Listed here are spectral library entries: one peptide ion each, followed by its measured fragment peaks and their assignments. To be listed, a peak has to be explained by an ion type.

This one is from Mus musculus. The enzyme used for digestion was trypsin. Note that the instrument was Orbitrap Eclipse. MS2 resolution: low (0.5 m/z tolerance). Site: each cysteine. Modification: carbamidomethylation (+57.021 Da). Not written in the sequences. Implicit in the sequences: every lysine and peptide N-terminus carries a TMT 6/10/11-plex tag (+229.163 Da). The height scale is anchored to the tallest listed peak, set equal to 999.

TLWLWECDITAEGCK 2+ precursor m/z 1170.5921
• 444.5 <999> [b2]
• 331.3 <988> [b1]
• 630.4 <851> [b3]
• 743.5 <612> [b4]
• 593.4 <460> [y3]
• 445.5 <335> [b2 M+1]
• 303.2 <318> [a1]
• 376.3 <300> [y1]
• 602.4 <298> [a3]
• 416.3 <291> [a2]
• 631.5 <236> [b3 M+1]
• 722.5 <225> [y4]
• 744.6 <214> [b4 M+1]
• 894.5 <202> [y6]
• 715.4 <168> [a4]
• 426.4 <161> [b2-H2O]
• 793.3 <146> [y5]
• 594.4 <130> [y3 M+1]
• 1333.7 <114> [b8]
• 901.5 <107> [a5]
• 895.3 <107> [y6 M+1]
• 723.5 <106> [y4 M+1]
• 536.3 <99> [y2]
• 1122.5 <99> [y8]
• 1058.6 <97> [b6]
• 359.3 <95> [y1-NH3]
• 1007.5 <83> [y7]
• 1282.5 <73> [y9]
• 1283.7 <66> [y9 M+1]
Certainty: 99%

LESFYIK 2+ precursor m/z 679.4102
• 376.3 <999> [y1]
• 869.5 <900> [b5]
• 1015.6 <630> [y6]
• 472.3 <625> [b2]
• 706.4 <583> [b4]
• 343.2 <581> [b1]
• 886.5 <520> [y5]
• 489.4 <520> [y2]
• 982.6 <491> [b6]
• 652.5 <483> [y3]
• 559.4 <418> [b3]
• 315.3 <409> [a1]
• 799.4 <280> [y4]
• 841.5 <265> [a5]
• 444.3 <193> [a2]
• 670.4 <175> [p-H2O²⁺]
• 531.3 <114> [a3]
• 688.3 <93> [b4-H2O]
• 997.5 <90> [y6-H2O]
• 954.5 <89> [a6]
• 541.3 <71> [b3-H2O]
• 870.5 <60> [b5 M+1]
• 377.3 <59> [y1 M+1]
• 1016.5 <56> [y6 M+1]
• 800.3 <51> [y4 M+1]
• 983.5 <51> [b6 M+1]
• 473.3 <46> [b2 M+1]
Certainty: 99%

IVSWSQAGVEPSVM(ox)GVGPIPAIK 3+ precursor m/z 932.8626
• 657.5 <999> [y4]
• 658.6 <472> [y4 M+1]
• 924.6 <330> [y7]
• 376.3 <310> [y1]
• 1058.6 <263> [b8]
• 529.5 <245> [b3]
• 1286.7 <242> [b10]
• 343.3 <210> [b1]
• 1287.6 <209> [b10 M+1]
• 489.4 <206> [y2]
• 1001.5 <199> [b7]
• 442.3 <183> [b2]
• 1059.6 <170> [b8 M+1]
• 925.6 <166> [y7 M+1]
• 930.5 <160> [b6]
• 1157.7 <159> [b9]
• 867.5 <142> [y6]
• 715.5 <138> [b4]
• 560.4 <137> [y3]
• 329.4 <136> [y4²⁺]
• 501.3 <101> [a3 or b7²⁺]
• 868.5 <96> [y6 M+1]
• 802.4 <92> [b5]
• 315.2 <89> [a1]
• 490.3 <78> [y2 M+1]
• 377.3 <73> [y1 M+1]
• 443.3 <70> [b2 M+1]
• 1129.6 <68> [a9]
• 784.4 <67> [b5-H2O]
• 697.4 <64> [b4-H2O]
• 912.5 <59> [b6-H2O]
• 716.3 <56> [b4 M+1]
• 530.7 <50> [b3 M+1]
• 1080.7 <49> [y9]
Certainty: 99%

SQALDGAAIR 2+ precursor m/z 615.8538
• 487.3 <999> [y5]
• 744.4 <564> [b5]
• 943.5 <396> [b8]
• 872.5 <273> [b7]
• 801.4 <239> [b6]
• 516.3 <233> [b3]
• 445.3 <204> [b2]
• 317.3 <184> [b1]
• 271.1 <130> [y2-NH3]
• 629.4 <119> [b4]
• 786.4 <109> [y8]
• 289.3 <102> [a1]
• 715.5 <93> [y7]
• 606.7 <89> [p-H2O²⁺]
• 1056.6 <82> [b9]
• 417.2 <71> [a2]
• 914.5 <66> [y9]
• 288.3 <64> [y2]
• 342.3 <63> [y3-NH3]
• 897.5 <46> [y9-NH3]
• 585.3 <45> [y6-NH3]
• 430.4 <33> [y4]
• 470.2 <30> [y5-NH3]
• 925.5 <28> [b8-H2O]
• 944.7 <22> [b8 M+1]
• 854.4 <21> [b7-H2O]
• 745.5 <17> [b5 M+1]
• 783.3 <15> [b6-H2O]
Certainty: 99%